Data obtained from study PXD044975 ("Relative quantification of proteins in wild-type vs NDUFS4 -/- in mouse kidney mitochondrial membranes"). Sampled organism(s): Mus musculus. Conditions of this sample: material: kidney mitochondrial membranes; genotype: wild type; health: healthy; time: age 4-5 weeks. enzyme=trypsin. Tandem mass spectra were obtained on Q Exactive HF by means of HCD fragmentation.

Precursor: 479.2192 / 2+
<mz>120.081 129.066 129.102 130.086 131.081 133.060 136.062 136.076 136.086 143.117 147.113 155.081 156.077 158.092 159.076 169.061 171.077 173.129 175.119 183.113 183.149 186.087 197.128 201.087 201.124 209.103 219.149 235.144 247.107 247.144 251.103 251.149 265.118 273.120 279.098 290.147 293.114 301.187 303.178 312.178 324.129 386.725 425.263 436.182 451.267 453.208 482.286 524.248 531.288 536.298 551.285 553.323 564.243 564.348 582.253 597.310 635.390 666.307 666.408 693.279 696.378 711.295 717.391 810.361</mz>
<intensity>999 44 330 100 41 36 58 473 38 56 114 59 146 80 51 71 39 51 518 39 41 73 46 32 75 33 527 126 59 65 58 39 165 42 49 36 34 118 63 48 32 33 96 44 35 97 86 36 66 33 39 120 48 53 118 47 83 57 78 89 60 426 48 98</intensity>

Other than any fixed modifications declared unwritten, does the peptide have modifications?
No, nothing to report.

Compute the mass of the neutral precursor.
It is 956.424 Da, since (m/z − 1.00728) × 2 gives that value.

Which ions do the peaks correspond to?
ion	m/z
y1 +R	175.119
y2 +D	290.147
y3 +Y	453.208
y4 +E	582.253
y5 +E	711.295
y6 +V	810.361
b2 +FV	247.144
y1-NH3	158.092
y2-NH3	273.120
y3-NH3	436.182
y4-H2O	564.243
y5-H2O	693.279
a2	219.149
internal YD-CO	251.103
internal EY-CO	265.118
internal YD	279.098
internal EY	293.114
imm F	120.081
imm Y	136.076

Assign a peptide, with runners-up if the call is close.
1) FVEEYDR, 0.99

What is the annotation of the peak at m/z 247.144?
You are looking at b2 at m/z 247.144, which corresponds to the first 2 residues (FV), charge 1+.